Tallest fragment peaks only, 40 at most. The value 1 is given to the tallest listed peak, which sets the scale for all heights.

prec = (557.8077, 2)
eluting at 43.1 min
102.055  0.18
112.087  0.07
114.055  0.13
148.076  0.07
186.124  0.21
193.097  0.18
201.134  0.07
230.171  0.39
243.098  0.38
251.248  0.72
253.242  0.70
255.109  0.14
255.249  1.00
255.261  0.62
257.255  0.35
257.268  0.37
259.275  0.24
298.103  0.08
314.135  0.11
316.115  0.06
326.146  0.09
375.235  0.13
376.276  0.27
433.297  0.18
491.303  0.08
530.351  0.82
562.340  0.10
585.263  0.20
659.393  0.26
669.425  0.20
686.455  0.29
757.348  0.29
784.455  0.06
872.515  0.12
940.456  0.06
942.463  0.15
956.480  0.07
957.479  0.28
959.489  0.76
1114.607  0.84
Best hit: [+42.0106]-AEADRPGK[+229.1629]
How sure: high
Modified residues: acetylation on the N-terminus and a TMT 6/10/11-plex tag on K8
Elemental formula: C44[13C]4H80N13[15N]O16
Bonds covered: 7 of 7
Source protein: RNA binding motif protein X-linked (A0A3Q2FP51)
Protein positions: 2-9
Residues whose order the peaks leave open: none
Ions assigned:
376.28: y1
433.30: y2
530.35: y3
686.46: y4
872.52: y6
114.06: b1
243.10: b2
314.14: b3
585.26: b5
669.43: y4-NH3
784.46: y5-NH3
1114.61: precursor
298.10: internal-EAD-H2O
316.12: internal-EAD
102.06: immonium E
112.09: immonium R-NH3
230.17: intact tag

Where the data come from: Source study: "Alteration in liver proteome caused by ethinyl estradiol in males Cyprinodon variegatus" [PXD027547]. The sample under study is from Cyprinodon variegatus. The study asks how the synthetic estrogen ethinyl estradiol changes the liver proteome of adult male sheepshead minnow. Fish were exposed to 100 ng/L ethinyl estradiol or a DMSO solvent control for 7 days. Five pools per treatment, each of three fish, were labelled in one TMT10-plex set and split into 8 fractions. Recorded for this sample: run type: fraction series; material: liver; sex: male; TMT mix: 5 ethinyl estradiol 100 ng/L pools and 5 solvent control (DMSO) pools; time: 7 days exposure. The enzyme used for digestion was trypsin. Which instrument? LTQ Orbitrap Elite.